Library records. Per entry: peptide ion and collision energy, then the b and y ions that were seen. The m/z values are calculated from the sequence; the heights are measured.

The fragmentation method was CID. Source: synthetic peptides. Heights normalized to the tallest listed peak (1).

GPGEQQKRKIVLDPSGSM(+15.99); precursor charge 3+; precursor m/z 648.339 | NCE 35
212.103 <0.01> = b3,
253.085 <0.15> = y2,
310.107 <0.11> = y3,
341.146 <0.02> = b4,
363.182 <0.02> = b7++,
397.139 <0.05> = y4,
441.233 <0.03> = b8++,
469.204 <0.02> = b5,
494.192 <1.00> = y5,
505.281 <0.07> = b9++,
561.823 <0.13> = b10++,
597.263 <0.07> = b6,
609.218 <0.14> = y6,
611.357 <0.12> = b11++,
667.899 <0.21> = b12++,
673.877 <0.02> = y12++,
722.303 <0.04> = y7,
737.906 <0.02> = y13++,
773.939 <0.04> = b14++,
801.935 <0.05> = y14++,
821.371 <0.05> = y8,
866.457 <0.02> = y15++,
881.459 <0.32> = b8,
894.967 <0.03> = y16++,
934.455 <0.02> = y9,
943.494 <0.01> = y17++,
1009.554 <0.01> = b9,
1062.550 <0.01> = y10,
1122.638 <0.01> = b10,
1221.706 <0.01> = b11,
1334.790 <0.01> = b12,
1449.817 <0.01> = b13

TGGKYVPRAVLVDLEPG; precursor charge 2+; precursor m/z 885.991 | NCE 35
302.135 <0.01> = y3,
344.193 <0.01> = b4,
415.219 <0.01> = y4,
430.243 <0.01> = b8++,
465.761 <0.01> = b9++,
507.256 <0.01> = b5,
515.296 <0.01> = b10++,
530.246 <0.01> = y5,
534.806 <0.01> = y10++,
583.332 <0.01> = y11++,
606.325 <0.03> = b6,
621.372 <0.04> = b12++,
629.314 <0.01> = y6,
678.885 <0.09> = b13++,
703.377 <0.01> = b7,
714.398 <0.01> = y13++,
735.427 <0.07> = b14++,
742.398 <0.01> = y7,
778.446 <0.01> = y14++,
799.949 <1.00> = b15++,
806.956 <0.01> = y15++,
835.467 <0.01> = y16++,
841.467 <0.01> = y8,
848.475 <0.05> = b16++,
859.478 <0.01> = b8,
912.504 <0.01> = y9,
930.516 <0.01> = b9,
1029.584 <0.02> = b10,
1068.605 <0.01> = y10,
1142.668 <0.01> = b11,
1165.658 <0.03> = y11,
1241.736 <0.05> = b12,
1264.726 <0.01> = y12,
1356.763 <0.02> = b13,
1427.789 <0.01> = y13,
1469.848 <0.02> = b14,
1555.884 <0.01> = y14,
1598.890 <0.04> = b15

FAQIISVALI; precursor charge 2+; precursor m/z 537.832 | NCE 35
219.113 <0.02> = b2,
245.186 <0.12> = y2,
316.223 <0.17> = y3,
347.171 <0.04> = b3,
415.292 <0.23> = y4,
460.255 <0.79> = b4,
502.324 <1.00> = y5,
573.340 <0.98> = b5,
615.408 <0.09> = y6,
660.372 <0.11> = b6,
728.492 <0.06> = y7,
759.440 <0.14> = b7,
830.477 <0.22> = b8,
927.587 <0.05> = y9,
943.561 <0.35> = b9

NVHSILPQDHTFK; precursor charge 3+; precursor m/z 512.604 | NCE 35
147.113 <0.01> = y1,
176.092 <0.01> = b3++,
198.118 <0.01> = y3++,
214.119 <0.04> = b2,
266.648 <0.05> = y4++,
276.150 <0.01> = b5++,
294.181 <0.03> = y2,
324.161 <0.04> = y5++,
332.692 <0.01> = b6++,
351.178 <0.07> = b3,
381.219 <0.03> = b7++,
388.190 <0.01> = y6++,
395.229 <0.04> = y3,
436.717 <0.53> = y7++,
438.210 <0.03> = b4,
445.248 <0.02> = b8++,
493.259 <0.10> = y8++,
502.762 <0.01> = b9++,
532.288 <0.06> = y4,
549.801 <0.04> = y9++,
551.294 <0.10> = b5,
571.291 <0.03> = b10++,
593.317 <0.32> = y10++,
621.815 <0.02> = b11++,
647.315 <0.20> = y5,
661.846 <1.00> = y11++,
664.378 <0.28> = b6,
695.349 <0.06> = b12++,
711.380 <0.01> = y12++,
761.430 <0.01> = b7,
775.373 <0.06> = y6,
872.426 <0.25> = y7,
889.489 <0.01> = b8,
985.510 <0.02> = y8,
1004.516 <0.02> = b9,
1098.594 <0.02> = y9,
1185.626 <0.01> = y10